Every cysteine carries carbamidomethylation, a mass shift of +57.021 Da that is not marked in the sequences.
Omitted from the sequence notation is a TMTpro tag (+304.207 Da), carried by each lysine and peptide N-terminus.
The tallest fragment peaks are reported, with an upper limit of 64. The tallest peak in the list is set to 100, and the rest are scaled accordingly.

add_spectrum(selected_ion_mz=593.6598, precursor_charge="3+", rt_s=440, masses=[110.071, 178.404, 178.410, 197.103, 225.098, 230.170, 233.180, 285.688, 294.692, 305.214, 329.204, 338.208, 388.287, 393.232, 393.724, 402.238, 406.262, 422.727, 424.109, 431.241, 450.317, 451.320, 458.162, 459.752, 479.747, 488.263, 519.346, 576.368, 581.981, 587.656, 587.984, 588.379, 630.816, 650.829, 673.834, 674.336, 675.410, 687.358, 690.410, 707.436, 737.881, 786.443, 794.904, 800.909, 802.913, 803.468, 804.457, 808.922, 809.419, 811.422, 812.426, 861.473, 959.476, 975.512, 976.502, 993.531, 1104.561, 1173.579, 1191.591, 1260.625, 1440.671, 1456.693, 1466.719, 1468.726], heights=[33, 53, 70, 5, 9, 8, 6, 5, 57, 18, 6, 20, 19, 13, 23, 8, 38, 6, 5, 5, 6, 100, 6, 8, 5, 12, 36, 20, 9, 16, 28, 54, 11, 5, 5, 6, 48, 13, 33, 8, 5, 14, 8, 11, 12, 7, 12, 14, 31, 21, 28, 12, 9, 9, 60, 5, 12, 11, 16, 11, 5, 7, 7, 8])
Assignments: y1 +K (451.320); y2 +H (588.379); y2 2+ (294.692); y3 +S (675.410); y3 2+ (338.208); y4 +Q (803.468); y4 2+ (402.238); y5 2+ +D (459.752); y6 +G (975.512); y6 2+ (488.263); y9 +GNN (1260.625); y9 2+ (630.816); y10 2+ +I (687.358); b1 +T (406.262); b2 +I (519.346); b3 +G (576.368); b4 +N (690.410); b5 +N (804.457); b6 +G (861.473); b7 +D (976.502); b8 +Q (1104.561); b9 +S (1191.591); y3-H2O 2+ (329.204); y4-H2O 2+ (393.232); y4-NH3 2+ (393.724); y6-NH3 2+ (479.747); b5-H2O (786.443); b7-NH3 (959.476); b9-H2O (1173.579); p-H2O 3+ (587.656); p-NH3 3+ (587.984); int. SH-CO (197.103); int. SH (225.098); imm. H (110.071); intact tag (305.214)
Match: TIGNNGDQSHK
Confidence: very high, 99%
Alternatives: none
Mods: only the fixed ones
Molecular formula: C62[13C]14H125N19[15N]4O25
Theoretical neutral mass: 1777.9568 Da
Error: +0.4 ppm
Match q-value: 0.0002
Protein's organism: Homo sapiens
Observed mass: 1777.958 Da

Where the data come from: The sample originates from Homo sapiens. Cleavage enzyme: trypsin. MS instrument: Orbitrap Fusion Lumos | fragmentation: HCD.